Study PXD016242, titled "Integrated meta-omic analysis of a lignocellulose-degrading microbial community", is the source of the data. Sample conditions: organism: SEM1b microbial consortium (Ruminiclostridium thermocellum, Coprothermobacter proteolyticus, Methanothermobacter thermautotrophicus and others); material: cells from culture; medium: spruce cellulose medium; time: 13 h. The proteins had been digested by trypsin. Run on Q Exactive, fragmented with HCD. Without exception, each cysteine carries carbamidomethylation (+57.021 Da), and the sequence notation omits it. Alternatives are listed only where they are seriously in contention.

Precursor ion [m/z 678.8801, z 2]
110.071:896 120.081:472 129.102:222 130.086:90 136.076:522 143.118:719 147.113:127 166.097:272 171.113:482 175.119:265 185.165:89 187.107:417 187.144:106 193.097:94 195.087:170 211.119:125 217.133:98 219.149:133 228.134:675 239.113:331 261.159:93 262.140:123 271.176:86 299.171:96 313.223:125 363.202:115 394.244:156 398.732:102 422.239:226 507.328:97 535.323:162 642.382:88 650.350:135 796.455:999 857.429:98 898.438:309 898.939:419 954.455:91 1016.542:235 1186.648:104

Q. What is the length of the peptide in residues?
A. 14 residues long.

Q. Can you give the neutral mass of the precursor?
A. That works out to 1355.746 Da: (m/z − 1.00728) × 2.

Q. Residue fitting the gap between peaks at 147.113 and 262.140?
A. The residue matching the gap of 115.027 is aspartate (D), residue mass 115.027.

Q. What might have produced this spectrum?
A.
1. AVGLGYPGGPIIDK [99%]

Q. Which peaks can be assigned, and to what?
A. y1-18 = 129.10, y1-17 = 130.09, imm(Y) = 136.08, a2 = 143.12, y1 = 147.11, b2 = 171.11, b3 = 228.13, y2 = 262.14, y8^2+ = 398.73, internal PGGPI = 422.24, internal PGGPII = 535.32, y6 = 642.38, y8 = 796.46, y10 = 1016.54, y12 = 1186.65

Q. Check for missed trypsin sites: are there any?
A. None were missed.

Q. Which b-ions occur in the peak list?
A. b2 and b3.